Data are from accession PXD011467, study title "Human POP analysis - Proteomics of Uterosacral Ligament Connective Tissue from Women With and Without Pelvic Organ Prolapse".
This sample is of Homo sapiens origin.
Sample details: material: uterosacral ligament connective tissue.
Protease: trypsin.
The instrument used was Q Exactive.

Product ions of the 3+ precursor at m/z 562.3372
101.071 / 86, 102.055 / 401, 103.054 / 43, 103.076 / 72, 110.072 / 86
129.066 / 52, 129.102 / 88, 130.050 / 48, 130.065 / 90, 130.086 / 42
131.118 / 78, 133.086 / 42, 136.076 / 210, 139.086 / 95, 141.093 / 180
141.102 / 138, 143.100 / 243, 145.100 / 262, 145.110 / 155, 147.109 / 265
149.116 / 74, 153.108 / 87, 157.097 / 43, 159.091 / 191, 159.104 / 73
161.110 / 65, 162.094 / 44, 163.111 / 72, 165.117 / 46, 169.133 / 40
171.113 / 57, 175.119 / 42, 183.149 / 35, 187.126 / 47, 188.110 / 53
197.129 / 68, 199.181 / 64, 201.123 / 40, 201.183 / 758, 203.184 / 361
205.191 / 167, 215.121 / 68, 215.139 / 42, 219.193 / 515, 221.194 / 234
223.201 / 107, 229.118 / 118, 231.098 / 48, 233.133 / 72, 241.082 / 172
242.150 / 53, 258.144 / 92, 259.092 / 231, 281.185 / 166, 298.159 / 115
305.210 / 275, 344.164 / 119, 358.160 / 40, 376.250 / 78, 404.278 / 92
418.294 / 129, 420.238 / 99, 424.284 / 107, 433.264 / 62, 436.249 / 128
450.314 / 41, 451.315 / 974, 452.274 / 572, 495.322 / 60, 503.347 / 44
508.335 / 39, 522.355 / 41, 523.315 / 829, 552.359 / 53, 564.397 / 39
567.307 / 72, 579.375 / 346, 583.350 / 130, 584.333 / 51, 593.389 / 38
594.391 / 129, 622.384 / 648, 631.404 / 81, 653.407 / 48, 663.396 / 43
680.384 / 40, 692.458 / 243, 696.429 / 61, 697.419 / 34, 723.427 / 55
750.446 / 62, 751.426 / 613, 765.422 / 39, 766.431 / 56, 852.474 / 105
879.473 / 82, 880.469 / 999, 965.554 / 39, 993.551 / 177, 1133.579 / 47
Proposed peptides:
1) [+304.2054]-FAVEEIIQK[+304.2054]: 0.99
Mods: an iTRAQ 8-plex tag on the N-terminus and an iTRAQ 8-plex tag on K9
Elemental formula: C64[13C]14H129N17[15N]2O21
Calculated mass: 1684.0021 Da
Error: -7.3 ppm
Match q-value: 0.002
From protein: Latexin (LXN, Q9BS40)
Protein's organism: Homo sapiens
Observed mass: 1683.990 Da
Peak annotations: imm. Q = 101.071 | imm. E = 102.055 | tag ion = 305.210 | internal VEE = 358.160 | a1 = 424.284 | y1 = 451.315 | a2 = 495.322 | b2 = 523.315 | y2 = 579.375 | a3 = 594.391 | b3 = 622.384 | y3 = 692.458 | a4 = 723.427 | b4 = 751.426 | a5 = 852.474 | b5 = 880.469 | a6 = 965.554 | b6 = 993.551